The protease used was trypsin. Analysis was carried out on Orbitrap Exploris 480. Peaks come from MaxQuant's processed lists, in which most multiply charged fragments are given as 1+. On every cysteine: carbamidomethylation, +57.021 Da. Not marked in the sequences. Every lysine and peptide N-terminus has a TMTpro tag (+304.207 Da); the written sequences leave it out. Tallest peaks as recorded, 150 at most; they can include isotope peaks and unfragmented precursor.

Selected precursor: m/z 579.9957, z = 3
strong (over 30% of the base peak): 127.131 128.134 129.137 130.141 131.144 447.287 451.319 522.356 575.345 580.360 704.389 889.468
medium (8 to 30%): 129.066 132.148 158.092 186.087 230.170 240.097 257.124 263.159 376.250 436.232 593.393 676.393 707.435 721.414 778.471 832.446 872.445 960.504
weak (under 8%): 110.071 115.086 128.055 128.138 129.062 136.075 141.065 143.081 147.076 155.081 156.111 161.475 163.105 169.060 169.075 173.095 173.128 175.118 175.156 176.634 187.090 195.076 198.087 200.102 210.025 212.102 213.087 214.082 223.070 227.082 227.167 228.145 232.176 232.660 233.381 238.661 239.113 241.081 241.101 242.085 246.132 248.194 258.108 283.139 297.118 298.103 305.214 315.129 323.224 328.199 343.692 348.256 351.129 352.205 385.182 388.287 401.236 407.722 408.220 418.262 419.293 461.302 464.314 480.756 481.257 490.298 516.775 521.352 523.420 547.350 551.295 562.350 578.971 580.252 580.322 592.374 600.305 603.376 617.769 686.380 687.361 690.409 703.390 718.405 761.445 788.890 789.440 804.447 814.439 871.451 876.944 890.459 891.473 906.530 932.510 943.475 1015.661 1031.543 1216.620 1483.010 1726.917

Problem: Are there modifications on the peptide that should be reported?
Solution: Modifications to report: none.

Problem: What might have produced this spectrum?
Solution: AAQEQGAANAAK [high]

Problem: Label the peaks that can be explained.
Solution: 451.319 -> y1, 522.356 -> y2, 593.393 -> y3, 707.435 -> y4, 778.471 -> y5, 906.530 -> y7, 376.250 -> b1, 447.287 -> b2, 575.345 -> b3, 704.389 -> b4, 832.446 -> b5, 889.468 -> b6, 960.504 -> b7, 1031.543 -> b8, 1216.620 -> b10, 690.409 -> y4-NH3, 761.445 -> y5-NH3, 686.380 -> b4-H2O, 687.361 -> b4-NH3, 814.439 -> b5-H2O, 871.451 -> b6-H2O, 872.445 -> b6-NH3, 943.475 -> b7-NH3, 348.256 -> a1, 419.293 -> a2, 547.350 -> a3, 676.393 -> a4, 804.447 -> a5, 932.510 -> a7, 115.086 -> int(AA-CO), 129.066 -> int(GA), 143.081 -> int(AA), 158.092 -> int(QG-CO), 186.087 -> int(QG), 200.102 -> int(AQ), 240.097 -> int(QE-H2O), 257.124 -> int(QGA), 258.108 -> int(QE), 297.118 -> int(EQG-H2O), 315.129 -> int(EQG), 305.214 -> intact tag, 127.131 -> tag reporter, 128.134 -> tag reporter, 128.138 -> tag reporter, 129.137 -> tag reporter, 130.141 -> tag reporter, 131.144 -> tag reporter, 132.148 -> tag reporter, 187.090 -> int(QG) iso1, 241.101 -> int(QE-H2O) iso1

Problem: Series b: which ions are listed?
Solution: b1, b2, b3, b4, b5, b6, b7, b8 and b10.

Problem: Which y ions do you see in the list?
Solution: y1, y2, y3, y4, y5 and y7.

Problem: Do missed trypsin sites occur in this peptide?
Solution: There are none.

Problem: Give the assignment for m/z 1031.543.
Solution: mz=1031.543; ion=b8; description=the first 8 residues (AAQEQGAA), charge 1+